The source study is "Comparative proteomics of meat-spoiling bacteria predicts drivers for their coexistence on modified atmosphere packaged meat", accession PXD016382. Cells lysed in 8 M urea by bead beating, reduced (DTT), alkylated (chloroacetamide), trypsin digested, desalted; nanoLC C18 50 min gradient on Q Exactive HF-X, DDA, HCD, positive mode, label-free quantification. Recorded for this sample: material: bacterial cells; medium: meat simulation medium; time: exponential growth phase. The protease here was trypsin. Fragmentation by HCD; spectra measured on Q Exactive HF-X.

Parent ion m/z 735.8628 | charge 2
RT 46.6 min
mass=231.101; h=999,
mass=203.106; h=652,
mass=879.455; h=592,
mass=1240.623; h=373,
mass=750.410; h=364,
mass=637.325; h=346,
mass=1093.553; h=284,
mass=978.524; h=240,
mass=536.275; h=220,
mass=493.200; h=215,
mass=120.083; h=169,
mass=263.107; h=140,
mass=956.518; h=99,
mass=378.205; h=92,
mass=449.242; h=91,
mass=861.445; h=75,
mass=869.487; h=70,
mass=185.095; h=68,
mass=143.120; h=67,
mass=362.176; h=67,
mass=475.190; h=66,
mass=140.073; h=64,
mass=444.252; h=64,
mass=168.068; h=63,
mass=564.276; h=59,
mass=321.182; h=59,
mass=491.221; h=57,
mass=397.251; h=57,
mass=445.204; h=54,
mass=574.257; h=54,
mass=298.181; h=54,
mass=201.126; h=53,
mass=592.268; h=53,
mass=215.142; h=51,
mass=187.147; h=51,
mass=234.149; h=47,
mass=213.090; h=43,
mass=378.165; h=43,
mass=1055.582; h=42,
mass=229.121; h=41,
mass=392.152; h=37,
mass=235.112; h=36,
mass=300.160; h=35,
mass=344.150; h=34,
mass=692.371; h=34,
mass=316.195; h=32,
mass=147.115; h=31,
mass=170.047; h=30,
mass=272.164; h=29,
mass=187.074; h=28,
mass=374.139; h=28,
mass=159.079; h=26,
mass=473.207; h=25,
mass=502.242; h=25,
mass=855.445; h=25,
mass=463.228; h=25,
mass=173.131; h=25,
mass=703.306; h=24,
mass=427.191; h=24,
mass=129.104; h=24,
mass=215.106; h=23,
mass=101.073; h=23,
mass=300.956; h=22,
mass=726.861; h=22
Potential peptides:
#1 TEFDVELTSAGSSK | 99%
Modifications: none
Elemental formula: C62H99N15O26
Mass error: +15.3 ppm
Share of listed intensity explained: 82%
Backbone bonds with an ion: 12 of 13
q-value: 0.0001
Order not fixed by the main ion series: T1-E2
Peak labels:
y(1): 147.12
y(2): 234.15
y(3): 321.18
y(4): 378.21
y(5): 449.24
y(6): 536.28
y(7): 637.33
y(8): 750.41
y(9): 879.46
y(10): 978.52
y(11): 1093.55
y(12): 1240.62
b(2): 231.10
b(4): 493.20
b(5): 592.27
y(1)-H2O: 129.10
y(9)-H2O: 861.45
b(2)-H2O: 213.09
b(4)-H2O: 475.19
b(5)-H2O: 574.26
b(6)-H2O: 703.31
a(2): 203.11
a(5): 564.28
precursor-H2O++: 726.86
internal SA: 159.08
internal VE-CO: 201.13
internal DV: 215.11
internal VE: 229.12
internal FD-CO: 235.11
internal FD: 263.11
internal DVE: 344.15
internal FDV: 362.18
internal EFD-H2O: 374.14
internal EFD: 392.15
internal EFDV: 491.22
imm(F): 120.08
Further peaks fit a co-eluting peptide: TLTVVSPISGAPAEK [z=2] - b(2) 215.14, y(4) 444.25, y(9) 869.49, y(10) 956.52, y(11) 1055.58